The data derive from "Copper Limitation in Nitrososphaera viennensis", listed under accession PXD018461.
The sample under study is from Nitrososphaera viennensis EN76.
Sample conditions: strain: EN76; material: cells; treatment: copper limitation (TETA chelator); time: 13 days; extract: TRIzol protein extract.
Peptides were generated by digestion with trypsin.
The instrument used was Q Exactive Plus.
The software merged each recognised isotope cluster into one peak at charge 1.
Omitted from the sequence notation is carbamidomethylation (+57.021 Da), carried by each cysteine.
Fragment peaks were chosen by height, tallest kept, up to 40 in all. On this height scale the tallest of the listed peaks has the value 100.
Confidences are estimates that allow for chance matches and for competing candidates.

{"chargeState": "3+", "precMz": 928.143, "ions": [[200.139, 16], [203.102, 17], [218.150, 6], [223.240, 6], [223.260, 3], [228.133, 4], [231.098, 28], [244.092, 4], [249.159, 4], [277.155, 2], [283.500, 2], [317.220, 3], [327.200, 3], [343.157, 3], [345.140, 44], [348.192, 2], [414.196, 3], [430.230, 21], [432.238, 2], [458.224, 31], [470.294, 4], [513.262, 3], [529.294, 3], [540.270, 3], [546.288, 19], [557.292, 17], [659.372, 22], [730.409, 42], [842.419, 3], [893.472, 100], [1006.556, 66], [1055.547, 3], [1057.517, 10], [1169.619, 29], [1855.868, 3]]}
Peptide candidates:
1) TENIVIKEPTTGDNTYIYAINDVAK: 99%
Modifications: none | Formula: C123H196N30O43 | Calculated monoisotopic mass: 2781.4073 Da | Intensity explained: 93% | Bonds covered: 12 of 24 | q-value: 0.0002 | Protein: Blue (type 1) copper domain-containing protein (NVIE_024190, A0A060HJE2) | Residues: 55-79 | Species: Nitrososphaera viennensis | Observed mass: 2781.407 Da
Explained peaks: 200.139 (y2-H2O); 203.102 (a2); 218.150 (y2); 228.133 (int NI); 231.098 (b2); 244.092 (int EN); 249.159 (int YI-CO); 277.155 (int YI); 317.220 (y3); 327.200 (int NIV); 345.140 (b3); 348.192 (int IYA); 414.196 (int AIND); 430.230 (a4); 458.224 (b4); 470.294 (int VIKE); 529.294 (a5); 540.270 (b5-NH3); 546.288 (y5); 557.292 (b5); 659.372 (y6); 730.409 (y7); 893.472 (y8); 1006.556 (y9); 1169.619 (y10)